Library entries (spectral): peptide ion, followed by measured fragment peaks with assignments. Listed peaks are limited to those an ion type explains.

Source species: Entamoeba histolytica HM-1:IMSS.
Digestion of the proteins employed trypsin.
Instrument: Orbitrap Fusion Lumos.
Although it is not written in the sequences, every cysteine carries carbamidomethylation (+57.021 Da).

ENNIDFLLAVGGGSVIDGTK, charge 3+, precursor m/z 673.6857
890.456  100 "y10" / 846.398  33 "b7" / 833.435  30 "y9" / 989.525  20 "y11" / 305.182  20 "y3" / 533.292  19 "y5"
420.209  18 "y4" / 829.373  17 "b7-17" / 733.313  16 "b6" / 776.414  12 "y8" / 1060.562  12 "y12" / 715.301  9 "b6-18"
716.290  9 "b6-17" / 872.447  9 "y10-18" / 568.233  9 "b5-18" / 959.481  9 "b8" / 828.386  8 "b7-18" / 1030.520  7 "b9"
358.136  7 "b3" / 719.391  7 "y7" / 632.360  7 "y6" / 453.210  6 "b4-18" / 340.125  6 "b3-18" / 171.113  6 "internal AV"
229.118  6 "internal ID" / 942.462  5 "b8-17" / 376.186  5 "internal IDF" / 185.128  5 "internal LA" / 1013.492  5 "b9-17" / 229.093  5 "internal NN"
263.103  4 "internal DF" / 471.218  4 "b4" / 244.092  4 "b2" / 201.124  4 "internal ID-28" / 228.134  4 "internal NI" / 157.097  4 "internal VG"
489.271  3 "internal IDFL" / 258.144  3 "y5-18^2"
Probability: 0.99

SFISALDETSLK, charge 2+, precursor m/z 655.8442
207.113  100 "a2" / 963.498  75 "y9" / 235.108  60 "b2" / 1076.584  25 "y10" / 876.467  22 "y8" / 692.345  19 "y6"
201.124  14 "internal IS" / 147.113  13 "y1" / 577.319  10 "y5" / 448.282  10 "y4" / 347.229  8 "y3" / 183.113  7 "internal IS-18"
348.191  6 "b3" / 185.129  6 "internal AL" / 173.128  6 "internal IS-28" / 945.481  5 "y9-18" / 229.119  4 "internal LD" / 260.197  4 "y2"
157.133  4 "internal AL-28"
Probability: 0.99

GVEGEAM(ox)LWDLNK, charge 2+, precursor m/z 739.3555
157.097  100 "b2" / 489.267  72 "y4" / 675.346  71 "y5" / 261.156  61 "y2" / 788.429  54 "y6" / 1006.501  52 "y8"
1128.567  43 "y10-64" / 1192.567  40 "y10" / 942.504  35 "y8-64" / 374.240  33 "y3" / 935.467  28 "y7" / 187.071  25 "internal EG"
1321.610  21 "y11" / 871.467  21 "y7-64" / 298.103  21 "internal EGE-18" / 1257.611  20 "y11-64" / 244.130  19 "y2-17" / 169.061  17 "internal EG-18"
286.140  16 "b3" / 415.198  16 "internal LWD" / 159.092  15 "immonium W" / 1135.545  14 "y9" / 316.114  12 "internal EGE" / 219.080  12 "internal AM(ox)"
1303.600  11 "y11-18" / 229.118  11 "internal VE" / 228.134  10 "internal LN" / 159.077  10 "internal EG-28" / 258.109  9 "internal GEA" / 1071.545  9 "y9-64"
562.232  9 "internal M(ox)LWD" / 343.161  8 "b4" / 332.163  8 "internal AM(ox)L" / 302.114  7 "internal WD" / 201.088  7 "internal EA"
Probability: 0.99

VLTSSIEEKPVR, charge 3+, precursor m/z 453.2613
185.165  100 "a2" / 573.311  90 "y10^2" / 757.420  81 "y6" / 175.119  56 "y1" / 371.240  44 "y3" / 479.272  33 "y8^2"
957.536  33 "y8" / 628.378  29 "y5" / 499.335  28 "y4" / 522.787  27 "y9^2" / 213.160  25 "b2" / 1044.565  21 "y9"
870.502  21 "y7" / 435.760  14 "y7^2" / 629.854  14 "y11^2" / 370.209  10 "y6-18^2" / 564.305  9 "y10-18^2" / 620.849  9 "y11-18^2"
Probability: 0.99